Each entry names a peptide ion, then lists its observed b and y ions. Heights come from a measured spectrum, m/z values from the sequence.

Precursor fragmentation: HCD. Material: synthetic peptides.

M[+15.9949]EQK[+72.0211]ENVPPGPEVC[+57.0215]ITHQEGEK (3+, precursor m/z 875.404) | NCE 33
  m/z: 947.414 Int.: 100 "b7"
  m/z: 405.144 Int.: 97 "b3"
  m/z: 828.385 Int.: 65 "y7"
  m/z: 277.085 Int.: 59 "b2"
  m/z: 848.345 Int.: 57 "b6"
  m/z: 605.260 Int.: 55 "b4"
  m/z: 727.337 Int.: 54 "y6"
  m/z: 333.177 Int.: 47 "y3"
  m/z: 734.303 Int.: 44 "b5"
  m/z: 590.278 Int.: 43 "y5"
  m/z: 462.219 Int.: 38 "y4"
  m/z: 742.346 Int.: 38 "y13++"
  m/z: 1483.685 Int.: 38 "y13"
  m/z: 147.113 Int.: 31 "y1"
  m/z: 941.469 Int.: 25 "y8"
  m/z: 600.788 Int.: 25 "y10++"
  m/z: 474.211 Int.: 14 "b7++"
  m/z: 424.676 Int.: 10 "b6++"
  m/z: 367.655 Int.: 7 "b5++"
  m/z: 364.172 Int.: 7 "y6++"
  m/z: 276.155 Int.: 6 "y2"

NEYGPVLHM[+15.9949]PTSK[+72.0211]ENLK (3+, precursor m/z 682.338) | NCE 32
  m/z: 244.093 Int.: 100 "b2"
  m/z: 147.113 Int.: 90 "y1"
  m/z: 901.461 Int.: 58 "y15++"
  m/z: 988.531 Int.: 48 "y8"
  m/z: 791.419 Int.: 34 "y13++"
  m/z: 819.930 Int.: 31 "y14++"
  m/z: 260.197 Int.: 28 "y2"
  m/z: 693.358 Int.: 25 "y11++"
  m/z: 893.409 Int.: 24 "b15++"
  m/z: 1135.566 Int.: 24 "y9"
  m/z: 407.156 Int.: 20 "b3"
  m/z: 568.287 Int.: 16 "y9++"
  m/z: 790.430 Int.: 13 "y6"
  m/z: 636.816 Int.: 13 "y10++"
  m/z: 1272.625 Int.: 9 "y10"
  m/z: 503.282 Int.: 8 "y4"
  m/z: 628.292 Int.: 6 "b11++"
  m/z: 494.769 Int.: 6 "y8++"
  m/z: 703.398 Int.: 5 "y5"
  m/z: 965.983 Int.: 5 "y16++"
  m/z: 742.893 Int.: 5 "y12++"
  m/z: 1342.610 Int.: 5 "b12"
  m/z: 464.178 Int.: 4 "b4"
  m/z: 1385.709 Int.: 4 "y11"
  m/z: 773.383 Int.: 3 "b7"
  m/z: 836.388 Int.: 3 "b14++"
  m/z: 446.243 Int.: 2 "y7++"
  m/z: 910.442 Int.: 1 "b8"

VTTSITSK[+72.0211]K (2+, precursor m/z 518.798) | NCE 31
  m/z: 836.472 Int.: 100 "y7"
  m/z: 535.309 Int.: 72 "y4"
  m/z: 201.123 Int.: 64 "b2"
  m/z: 648.393 Int.: 46 "y5"
  m/z: 735.425 Int.: 44 "y6"
  m/z: 434.261 Int.: 28 "y3"
  m/z: 937.520 Int.: 25 "y8"
  m/z: 347.229 Int.: 23 "y2"
  m/z: 147.113 Int.: 15 "y1"
  m/z: 302.171 Int.: 6 "b3"
  m/z: 418.740 Int.: 5 "y7++"
  m/z: 690.367 Int.: 4 "b7"
  m/z: 389.203 Int.: 4 "b4"
  m/z: 502.287 Int.: 4 "b5"
  m/z: 324.700 Int.: 2 "y5++"
  m/z: 368.216 Int.: 1 "y6++"

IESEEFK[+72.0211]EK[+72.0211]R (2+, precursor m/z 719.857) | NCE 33
  m/z: 1196.579 Int.: 100 "y8"
  m/z: 851.462 Int.: 50 "y5"
  m/z: 243.134 Int.: 44 "b2"
  m/z: 980.505 Int.: 40 "y6"
  m/z: 175.119 Int.: 38 "y1"
  m/z: 704.394 Int.: 29 "y4"
  m/z: 504.278 Int.: 28 "y3"
  m/z: 1325.622 Int.: 22 "y9"
  m/z: 1109.547 Int.: 21 "y7"
  m/z: 375.235 Int.: 20 "y2"
  m/z: 330.166 Int.: 10 "b3"
  m/z: 588.251 Int.: 6 "b5"
  m/z: 459.209 Int.: 5 "b4"

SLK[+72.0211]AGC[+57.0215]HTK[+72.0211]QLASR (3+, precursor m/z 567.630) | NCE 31
  m/z: 175.119 Int.: 100 "y1"
  m/z: 201.123 Int.: 48 "b2"
  m/z: 763.885 Int.: 42 "b13++"
  m/z: 446.272 Int.: 28 "y4"
  m/z: 574.331 Int.: 22 "y5"
  m/z: 262.151 Int.: 21 "y2"
  m/z: 1012.553 Int.: 20 "y8"
  m/z: 506.780 Int.: 18 "y8++"
  m/z: 774.447 Int.: 18 "y6"
  m/z: 875.495 Int.: 18 "y7"
  m/z: 333.188 Int.: 17 "y3"
  m/z: 401.239 Int.: 14 "b3"
  m/z: 615.306 Int.: 8 "y10++"
  m/z: 472.277 Int.: 2 "b4"
  m/z: 826.388 Int.: 1 "b7"
  m/z: 684.851 Int.: 1 "b11++"
  m/z: 1229.606 Int.: 1 "y10"

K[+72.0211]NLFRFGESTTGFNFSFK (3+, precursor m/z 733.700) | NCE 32
  m/z: 779.388 Int.: 100 "b13++"
  m/z: 147.113 Int.: 57 "y1"
  m/z: 846.414 Int.: 47 "y7"
  m/z: 294.181 Int.: 39 "y2"
  m/z: 947.462 Int.: 37 "y8"
  m/z: 1135.542 Int.: 31 "y10"
  m/z: 576.296 Int.: 28 "b9++"
  m/z: 1048.510 Int.: 25 "y9"
  m/z: 381.213 Int.: 23 "y3"
  m/z: 315.166 Int.: 21 "b2"
  m/z: 642.325 Int.: 20 "y5"
  m/z: 789.393 Int.: 14 "y6"
  m/z: 626.820 Int.: 13 "b10++"
  m/z: 528.282 Int.: 11 "y4"
  m/z: 1264.584 Int.: 10 "y11"
  m/z: 428.250 Int.: 9 "b3"
  m/z: 474.235 Int.: 8 "y8++"
  m/z: 1321.606 Int.: 7 "y12"
  m/z: 1252.632 Int.: 7 "b10"
  m/z: 1557.770 Int.: 3 "b13"
  m/z: 395.200 Int.: 3 "y6++"
  m/z: 1064.552 Int.: 2 "b8"
  m/z: 935.510 Int.: 2 "b7"
  m/z: 1151.584 Int.: 1 "b9"
  m/z: 661.307 Int.: 1 "y12++"

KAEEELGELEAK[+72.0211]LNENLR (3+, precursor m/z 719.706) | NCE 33
  m/z: 758.416 Int.: 100 "y6"
  m/z: 645.331 Int.: 91 "y5"
  m/z: 886.415 Int.: 57 "b8"
  m/z: 1029.569 Int.: 50 "y8"
  m/z: 958.532 Int.: 44 "y7"
  m/z: 999.499 Int.: 28 "b9"
  m/z: 1199.579 Int.: 25 "b11"
  m/z: 175.119 Int.: 20 "y1"
  m/z: 1158.611 Int.: 19 "y9"
  m/z: 700.351 Int.: 18 "b6"
  m/z: 531.289 Int.: 18 "y4"
  m/z: 1128.542 Int.: 18 "b10"
  m/z: 402.246 Int.: 14 "y3"
  m/z: 757.373 Int.: 13 "b7"
  m/z: 288.203 Int.: 7 "y2"
  m/z: 587.267 Int.: 7 "b5"
  m/z: 479.769 Int.: 6 "y7++"
  m/z: 1399.695 Int.: 6 "b12"
  m/z: 329.182 Int.: 4 "b3"
  m/z: 458.225 Int.: 3 "b4"
  m/z: 1271.695 Int.: 3 "y10"
  m/z: 200.139 Int.: 3 "b2"
  m/z: 515.288 Int.: 3 "y8++"
  m/z: 443.711 Int.: 2 "b8++"
  m/z: 729.383 Int.: 1 "y12++"
  m/z: 379.711 Int.: 1 "y6++"
  m/z: 266.148 Int.: 1 "y4++"

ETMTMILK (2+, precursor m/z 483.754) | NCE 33
  m/z: 605.369 Int.: 100 "y5"
  m/z: 260.197 Int.: 84 "y2"
  m/z: 147.113 Int.: 67 "y1"
  m/z: 504.321 Int.: 53 "y4"
  m/z: 736.410 Int.: 51 "y6"
  m/z: 373.281 Int.: 47 "y3"
  m/z: 231.098 Int.: 7 "b2"
  m/z: 837.457 Int.: 6 "y7"
  m/z: 368.708 Int.: 3 "y6++"

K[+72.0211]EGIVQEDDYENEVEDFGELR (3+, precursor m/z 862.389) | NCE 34
  m/z: 175.119 Int.: 100 "y1"
  m/z: 1149.482 Int.: 69 "b19++"
  m/z: 311.171 Int.: 39 "y5++"
  m/z: 1084.961 Int.: 36 "b18++"
  m/z: 982.916 Int.: 28 "b16++"
  m/z: 599.340 Int.: 27 "b5"
  m/z: 330.166 Int.: 27 "b2"
  m/z: 387.187 Int.: 26 "b3"
  m/z: 500.271 Int.: 22 "b4"
  m/z: 288.203 Int.: 19 "y2"
  m/z: 1207.559 Int.: 16 "y10"
  m/z: 417.246 Int.: 13 "y3"

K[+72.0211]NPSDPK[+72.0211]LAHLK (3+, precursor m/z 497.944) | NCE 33
  m/z: 315.166 Int.: 100 "b2"
  m/z: 439.777 Int.: 100 "y7++"
  m/z: 878.546 Int.: 71 "y7"
  m/z: 581.377 Int.: 71 "y5"
  m/z: 589.332 Int.: 55 "y10++"
  m/z: 147.113 Int.: 52 "y1"
  m/z: 468.293 Int.: 43 "y4"
  m/z: 397.256 Int.: 30 "y3"
  m/z: 614.278 Int.: 29 "b5"
  m/z: 260.197 Int.: 27 "y2"
  m/z: 1080.605 Int.: 27 "y9"
  m/z: 993.573 Int.: 20 "y8"
  m/z: 781.493 Int.: 19 "y6"
  m/z: 497.290 Int.: 7 "y8++"
  m/z: 911.447 Int.: 6 "b7"
  m/z: 711.331 Int.: 5 "b6"
  m/z: 412.219 Int.: 4 "b3"
  m/z: 499.251 Int.: 4 "b4"
  m/z: 540.806 Int.: 3 "y9++"
  m/z: 291.192 Int.: 3 "y5++"

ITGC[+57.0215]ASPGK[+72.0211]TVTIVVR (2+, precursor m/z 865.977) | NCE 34
  m/z: 1141.694 Int.: 100 "y10"
  m/z: 1228.726 Int.: 36 "y11"
  m/z: 787.504 Int.: 20 "y7"
  m/z: 1299.763 Int.: 19 "y12"
  m/z: 175.119 Int.: 17 "y1"
  m/z: 571.351 Int.: 15 "y10++"
  m/z: 1044.641 Int.: 12 "y9"
  m/z: 373.256 Int.: 7 "y3"
  m/z: 587.388 Int.: 7 "y5"
  m/z: 215.139 Int.: 6 "b2"
  m/z: 686.456 Int.: 5 "y6"
  m/z: 987.620 Int.: 5 "y8"
  m/z: 486.340 Int.: 3 "y4"
  m/z: 274.187 Int.: 3 "y2"
  m/z: 272.160 Int.: 3 "b3"
  m/z: 1516.815 Int.: 2 "y14"
  m/z: 614.867 Int.: 2 "y11++"

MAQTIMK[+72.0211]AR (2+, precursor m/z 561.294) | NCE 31
  m/z: 175.119 Int.: 100 "y1"
  m/z: 577.313 Int.: 54 "y4"
  m/z: 246.156 Int.: 44 "y2"
  m/z: 791.444 Int.: 41 "y6"
  m/z: 203.085 Int.: 24 "b2"
  m/z: 331.143 Int.: 20 "b3"
  m/z: 545.275 Int.: 20 "b5"
  m/z: 990.540 Int.: 19 "y8"
  m/z: 690.397 Int.: 19 "y5"
  m/z: 919.503 Int.: 16 "y7"
  m/z: 446.272 Int.: 13 "y3"
  m/z: 676.316 Int.: 8 "b6"
  m/z: 289.160 Int.: 6 "y4++"
  m/z: 345.702 Int.: 2 "y5++"
  m/z: 460.255 Int.: 1 "y7++"
  m/z: 495.774 Int.: 1 "y8++"
  m/z: 432.191 Int.: 1 "b4"

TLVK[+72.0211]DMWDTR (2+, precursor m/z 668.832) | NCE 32
  m/z: 215.139 Int.: 100 "b2"
  m/z: 1023.456 Int.: 70 "y7"
  m/z: 276.167 Int.: 50 "y2"
  m/z: 823.340 Int.: 49 "y6"
  m/z: 1122.525 Int.: 43 "y8"
  m/z: 708.313 Int.: 21 "y5"
  m/z: 175.119 Int.: 17 "y1"
  m/z: 577.273 Int.: 12 "y4"
  m/z: 314.207 Int.: 6 "b3"
  m/z: 391.194 Int.: 5 "y3"
  m/z: 512.232 Int.: 4 "y7++"
  m/z: 946.470 Int.: 4 "b7"
  m/z: 618.308 Int.: 3 "y9++"
  m/z: 561.766 Int.: 2 "y8++"
  m/z: 760.391 Int.: 1 "b6"